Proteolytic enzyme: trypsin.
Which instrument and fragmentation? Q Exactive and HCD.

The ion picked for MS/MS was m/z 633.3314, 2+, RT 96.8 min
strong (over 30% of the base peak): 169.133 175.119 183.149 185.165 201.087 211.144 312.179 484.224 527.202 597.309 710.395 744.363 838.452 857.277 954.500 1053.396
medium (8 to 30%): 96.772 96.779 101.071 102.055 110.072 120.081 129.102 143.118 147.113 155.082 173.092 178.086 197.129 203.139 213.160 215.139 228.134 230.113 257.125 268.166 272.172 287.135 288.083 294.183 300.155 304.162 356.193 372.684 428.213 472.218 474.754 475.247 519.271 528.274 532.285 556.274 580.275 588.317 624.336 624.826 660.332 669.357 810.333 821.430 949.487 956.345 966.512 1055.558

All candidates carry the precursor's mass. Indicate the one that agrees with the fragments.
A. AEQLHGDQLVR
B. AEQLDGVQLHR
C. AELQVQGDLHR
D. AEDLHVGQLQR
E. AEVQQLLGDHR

E fits best.

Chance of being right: 0.99
Assigned peaks:
175.119 → y1 +R
312.179 → y2 +H
484.224 → y4 +GD
597.309 → y5 +L
710.395 → y6 +L
838.452 → y7 +Q
966.512 → y8 +Q
201.087 → b2 +AE
300.155 → b3 +V
428.213 → b4 +Q
556.274 → b5 +Q
669.357 → b6 +L
954.500 → b9 +LGD
949.487 → y8-17
474.754 → y8-18^2
475.247 → y8-17^2
173.092 → a2
528.274 → a5
624.826 → parent-17^2
356.193 → int(VQQ)
101.071 → Imm-Q
102.055 → Imm-E
110.072 → Imm-H